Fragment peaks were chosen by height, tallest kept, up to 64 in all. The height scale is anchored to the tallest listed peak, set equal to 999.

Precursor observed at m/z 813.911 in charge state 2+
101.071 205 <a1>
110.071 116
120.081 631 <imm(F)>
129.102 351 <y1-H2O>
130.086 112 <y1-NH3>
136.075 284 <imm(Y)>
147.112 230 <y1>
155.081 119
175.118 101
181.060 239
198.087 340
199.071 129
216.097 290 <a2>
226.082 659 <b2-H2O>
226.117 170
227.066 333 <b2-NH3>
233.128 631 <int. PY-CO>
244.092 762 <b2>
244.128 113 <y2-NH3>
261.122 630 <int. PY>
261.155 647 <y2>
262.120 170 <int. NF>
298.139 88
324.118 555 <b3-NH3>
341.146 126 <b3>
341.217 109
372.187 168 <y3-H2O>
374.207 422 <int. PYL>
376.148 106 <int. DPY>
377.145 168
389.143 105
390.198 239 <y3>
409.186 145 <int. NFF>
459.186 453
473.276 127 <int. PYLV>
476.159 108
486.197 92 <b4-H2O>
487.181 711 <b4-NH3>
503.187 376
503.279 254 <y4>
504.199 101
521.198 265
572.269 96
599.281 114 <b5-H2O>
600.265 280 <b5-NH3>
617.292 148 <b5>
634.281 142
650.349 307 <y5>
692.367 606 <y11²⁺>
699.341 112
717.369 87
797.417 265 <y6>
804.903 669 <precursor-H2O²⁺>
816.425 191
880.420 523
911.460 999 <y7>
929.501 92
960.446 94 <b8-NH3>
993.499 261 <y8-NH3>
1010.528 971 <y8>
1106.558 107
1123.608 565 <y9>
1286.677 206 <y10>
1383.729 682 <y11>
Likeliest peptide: QDPYLVNFFLENK (almost certain)
Elemental formula: C77H111N17O22
Calculated mass: 1625.8090 Da
Intensity explained: 78%
Bond coverage: 11 of 12
Organism: Homo sapiens
Measured neutral mass: 1625.807 Da
Residues the ladder does not order: Q1-D2

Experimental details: The sample material stems from Homo sapiens. Conditions of this sample: material: cell line; strain: 59M. Proteins were proteolysed with trypsin. The spectra were recorded with HCD fragmentation.